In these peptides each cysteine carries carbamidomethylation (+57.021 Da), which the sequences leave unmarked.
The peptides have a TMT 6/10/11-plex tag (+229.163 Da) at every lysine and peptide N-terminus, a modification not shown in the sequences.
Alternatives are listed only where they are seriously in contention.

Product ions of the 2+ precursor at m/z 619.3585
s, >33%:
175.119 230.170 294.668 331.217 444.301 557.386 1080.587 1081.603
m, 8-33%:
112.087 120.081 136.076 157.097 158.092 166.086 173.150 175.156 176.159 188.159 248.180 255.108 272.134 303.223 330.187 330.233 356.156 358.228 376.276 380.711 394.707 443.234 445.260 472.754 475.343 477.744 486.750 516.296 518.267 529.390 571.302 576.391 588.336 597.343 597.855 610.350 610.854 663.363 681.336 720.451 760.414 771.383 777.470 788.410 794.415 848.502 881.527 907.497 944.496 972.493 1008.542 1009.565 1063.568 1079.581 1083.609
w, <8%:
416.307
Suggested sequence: TLIYGATNR
Posterior probability: 99%
PTMs: only the fixed ones
Calculated monoisotopic mass: 1236.7029 Da
Mass error: -0.4 ppm
Intensity explained: 43%
Backbone bonds with an ion: 7 of 8
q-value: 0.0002
Taxon: Bos taurus
Precursor neutral mass: 1236.702 Da
Stretches of unproven order: T7-N8
Ion assignments:
112.087: immonium R-NH3
136.076: immonium Y
158.092: y1-NH3
175.119: y1
230.170: whole tag
272.134: y2-NH3
303.223: a1
331.217: b1
416.307: a2
443.234: y4-H2O
444.301: b2
518.267: y5
529.390: a3
557.386: b3
610.350: precursor-H2O(2+)
610.854: precursor-H2O(2+) isotope
681.336: y6
720.451: b4
777.470: b5
794.415: y7
848.502: b6
907.497: y8
Likely co-fragmented peptide: QSAFTVK (2+), giving y1 376.276, b2 445.260, y2 475.343, b3 516.296, y3 576.391, b4 663.363, y6 881.527

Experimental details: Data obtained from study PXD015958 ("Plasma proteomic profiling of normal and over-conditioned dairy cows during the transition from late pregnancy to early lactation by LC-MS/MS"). Sample: Bos taurus. Recorded for this sample: strain: Holstein; material: blood plasma. Enzymatic digestion was performed using trypsin. Acquisition was done on Q Exactive Plus.